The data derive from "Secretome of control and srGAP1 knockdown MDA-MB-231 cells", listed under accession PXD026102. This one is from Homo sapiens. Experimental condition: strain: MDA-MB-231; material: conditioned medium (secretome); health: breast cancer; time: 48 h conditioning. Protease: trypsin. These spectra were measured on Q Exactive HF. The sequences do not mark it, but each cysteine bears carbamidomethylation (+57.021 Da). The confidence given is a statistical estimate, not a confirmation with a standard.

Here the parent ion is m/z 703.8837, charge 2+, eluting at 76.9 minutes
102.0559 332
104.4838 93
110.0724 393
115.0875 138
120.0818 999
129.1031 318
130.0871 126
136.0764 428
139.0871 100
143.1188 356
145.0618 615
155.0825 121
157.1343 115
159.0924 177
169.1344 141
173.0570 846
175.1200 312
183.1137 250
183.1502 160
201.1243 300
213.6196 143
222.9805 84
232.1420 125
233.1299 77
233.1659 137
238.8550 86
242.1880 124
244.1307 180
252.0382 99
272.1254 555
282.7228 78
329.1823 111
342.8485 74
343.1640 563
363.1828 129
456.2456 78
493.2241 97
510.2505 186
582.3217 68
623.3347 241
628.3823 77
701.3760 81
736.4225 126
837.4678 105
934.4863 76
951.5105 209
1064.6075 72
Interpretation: [Carbamyl]-EVALNTIIFMGR
Confidence: strong, 90%
Error: +10.0 ppm | Share of listed intensity explained: 58% | Bond coverage: 11 of 11 | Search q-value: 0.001 | Observed mass: 1405.753 Da
Peak identities:
mz,ion
102.0559,immonium E
120.0818,immonium F
145.0618,a1
173.0570,b1
175.1200,y1
232.1420,y2
244.1307,a2
272.1254,b2
329.1823,internal LNT
343.1640,b3
363.1828,y3
456.2456,b4
493.2241,y4-NH3
510.2505,y4
623.3347,y5
736.4225,y6
837.4678,y7
934.4863,y8-NH3
951.5105,y8
1064.6075,y9